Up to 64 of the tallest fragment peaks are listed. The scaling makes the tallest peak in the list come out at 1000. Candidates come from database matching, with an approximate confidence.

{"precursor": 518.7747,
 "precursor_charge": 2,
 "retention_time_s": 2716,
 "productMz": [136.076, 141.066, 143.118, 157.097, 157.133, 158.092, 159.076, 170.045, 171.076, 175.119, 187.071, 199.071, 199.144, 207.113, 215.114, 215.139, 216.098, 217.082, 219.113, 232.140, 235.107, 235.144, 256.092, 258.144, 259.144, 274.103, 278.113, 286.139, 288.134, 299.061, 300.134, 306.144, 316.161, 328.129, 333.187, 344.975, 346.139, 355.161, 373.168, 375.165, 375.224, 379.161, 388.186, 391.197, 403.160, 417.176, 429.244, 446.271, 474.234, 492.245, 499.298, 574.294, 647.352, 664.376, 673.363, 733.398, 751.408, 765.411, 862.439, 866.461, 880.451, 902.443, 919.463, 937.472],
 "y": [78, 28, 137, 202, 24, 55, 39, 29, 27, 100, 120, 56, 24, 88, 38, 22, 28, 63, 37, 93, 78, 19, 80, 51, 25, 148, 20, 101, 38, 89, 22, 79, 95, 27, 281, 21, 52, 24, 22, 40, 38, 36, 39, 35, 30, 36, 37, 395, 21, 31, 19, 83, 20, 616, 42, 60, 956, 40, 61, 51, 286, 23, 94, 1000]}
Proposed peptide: VGESFALTGR
Chance of being right: 99%
Next best: nothing close
Mods: none
Molecular formula: C45H73N13O15
Theoretical neutral mass: 1035.5349 Da
Explained intensity: 82%
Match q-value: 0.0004
Species: Mus musculus
Neutral mass: 1035.535 Da
Residues whose order the peaks leave open: F5-A6
Interpreted peaks: y1 (175.119) | y2 (232.140) | y3 (333.187) | y4 (446.271) | y6 (664.376) | y7 (751.408) | y8 (880.451) | y9 (937.472) | b2 (157.097) | b3 (286.139) | b4 (373.168) | y1-NH3 (158.092) | y2-NH3 (215.114) | y3-NH3 (316.161) | y4-NH3 (429.244) | y5-H2O (499.298) | y6-NH3 (647.352) | y7-H2O (733.398) | y9-H2O (919.463) | b4-H2O (355.161) | a3 (258.144) | int(TG-H2O) (141.066) | int(TG) (159.076) | int(GE) (187.071) | int(ES-H2O) (199.071) | int(SF-CO) (207.113) | int(LT) (215.139) | int(ES) (217.082) | int(FA) (219.113) | int(SF) (235.107) | int(GES-H2O) (256.092) | int(GES) (274.103) | int(SFA-H2O) (288.134) | int(SFA) (306.144)

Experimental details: The specimen is from Mus musculus. Conditions of this sample: material: soleus muscle fiber sarcoplasm, laser-microdissected; extract: tryptic digest. The digest was prepared with trypsin. The mass spectrometer used for acquisition was Q Exactive.